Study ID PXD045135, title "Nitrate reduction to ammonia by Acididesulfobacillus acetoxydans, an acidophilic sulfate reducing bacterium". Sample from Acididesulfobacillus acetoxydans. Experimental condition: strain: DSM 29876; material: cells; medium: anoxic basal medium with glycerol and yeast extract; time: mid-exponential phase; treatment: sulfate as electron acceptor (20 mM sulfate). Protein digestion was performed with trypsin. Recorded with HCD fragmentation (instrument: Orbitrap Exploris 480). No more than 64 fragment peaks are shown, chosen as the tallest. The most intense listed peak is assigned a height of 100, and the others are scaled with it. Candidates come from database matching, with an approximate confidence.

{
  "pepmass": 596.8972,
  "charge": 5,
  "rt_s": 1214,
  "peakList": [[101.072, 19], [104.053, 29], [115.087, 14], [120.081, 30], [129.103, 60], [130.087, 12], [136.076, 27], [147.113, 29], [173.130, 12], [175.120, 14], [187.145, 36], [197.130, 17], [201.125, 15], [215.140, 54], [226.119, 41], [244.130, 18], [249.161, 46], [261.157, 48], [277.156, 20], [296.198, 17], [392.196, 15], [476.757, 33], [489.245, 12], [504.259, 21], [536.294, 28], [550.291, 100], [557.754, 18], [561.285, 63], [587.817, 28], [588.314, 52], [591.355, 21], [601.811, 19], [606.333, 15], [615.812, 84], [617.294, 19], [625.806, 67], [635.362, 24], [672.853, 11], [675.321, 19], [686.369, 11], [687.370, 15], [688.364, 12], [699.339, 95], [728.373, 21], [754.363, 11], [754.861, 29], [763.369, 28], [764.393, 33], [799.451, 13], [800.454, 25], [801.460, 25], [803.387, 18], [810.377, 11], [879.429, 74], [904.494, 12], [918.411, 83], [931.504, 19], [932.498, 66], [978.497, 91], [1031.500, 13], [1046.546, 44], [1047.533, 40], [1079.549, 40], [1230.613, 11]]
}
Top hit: LVREHPGYFMPQQFENGANPEAHRR (confidence 90%)
PTMs: none; Calculated mass: 2979.4311 Da; Backbone bonds with an ion: 10 of 24
Annotation:
m/z 101.072: imm. Q
m/z 104.053: imm. M
m/z 120.081: imm. F
m/z 136.076: imm. Y
m/z 175.120: y1
m/z 476.757: b8^2+
m/z 504.259: y9^2+
m/z 550.291: b9^2+
m/z 561.285: y10^2+
m/z 615.812: b10^2+
m/z 617.294: y11-NH3^2+
m/z 625.806: y11^2+
m/z 635.362: b5
m/z 699.339: y12^2+
m/z 728.373: b12^2+
m/z 754.363: y13-H2O^2+
m/z 754.861: y13-NH3^2+
m/z 763.369: y13^2+
m/z 932.498: y8-H2O
m/z 1230.613: b10
Apparently also in the isolation window: RMPSITLMNK, 2+, precursor 595.83. Ions: y1 147.113, y2 261.157, y3 392.196, y5 606.333, b6 686.369, b7 799.451